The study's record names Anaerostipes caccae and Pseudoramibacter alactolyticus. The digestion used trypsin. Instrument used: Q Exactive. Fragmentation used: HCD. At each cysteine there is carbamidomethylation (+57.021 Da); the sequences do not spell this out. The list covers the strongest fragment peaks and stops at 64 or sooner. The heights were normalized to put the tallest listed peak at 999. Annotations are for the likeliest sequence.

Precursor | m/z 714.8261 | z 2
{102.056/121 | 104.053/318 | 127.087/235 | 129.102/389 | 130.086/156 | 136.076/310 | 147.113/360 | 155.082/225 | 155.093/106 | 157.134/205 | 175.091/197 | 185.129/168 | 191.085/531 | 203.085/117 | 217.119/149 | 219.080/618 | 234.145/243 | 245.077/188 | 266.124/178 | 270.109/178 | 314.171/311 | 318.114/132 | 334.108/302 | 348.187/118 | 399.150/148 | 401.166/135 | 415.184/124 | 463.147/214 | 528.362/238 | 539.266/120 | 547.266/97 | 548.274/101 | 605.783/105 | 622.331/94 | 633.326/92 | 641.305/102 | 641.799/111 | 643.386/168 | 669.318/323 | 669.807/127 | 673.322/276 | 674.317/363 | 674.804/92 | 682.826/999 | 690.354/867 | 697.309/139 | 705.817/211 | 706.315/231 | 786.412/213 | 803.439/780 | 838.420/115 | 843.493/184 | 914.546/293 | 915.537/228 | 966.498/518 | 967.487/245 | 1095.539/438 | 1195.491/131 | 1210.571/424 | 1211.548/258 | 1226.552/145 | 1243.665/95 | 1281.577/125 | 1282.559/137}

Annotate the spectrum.
102.056: imm. E | 104.053: imm. M | 129.102: y1-H2O | 130.086: y1-NH3 | 136.076: imm. Y | 147.113: y1 | 155.082: b2-CH4SO | 191.085: a2 | 217.119: y2-NH3 | 219.080: b2 | 234.145: y2 | 245.077: internal DE | 270.109: b3-CH4SO | 334.108: b3 | 348.187: y3 | 399.150: b4-CH4SO | 463.147: b4 | 539.266: y9-H2O++ | 548.274: y9++ | 605.783: y10++ | 633.326: y5 | 641.305: y11++ | 673.322: y6-NH3 | 682.826: parent-CH4SO++ | 690.354: y6 | 705.817: parent-H2O++ | 706.315: parent-NH3++ | 786.412: y7-NH3 | 803.439: y7 | 966.498: y8 | 1095.539: y9 | 1195.491: b10 | 1210.571: y10

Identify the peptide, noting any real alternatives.
M[Oxidation]ADEYLGRENSK
How sure: very strong, 99%

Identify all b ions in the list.
b2, b3, b4 and b10.

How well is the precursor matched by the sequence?
Theoretical m/z 714.8248; mass error +1.8 ppm.

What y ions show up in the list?
y1, y2, y3, y5, y6, y7, y8, y9, y10 and y11.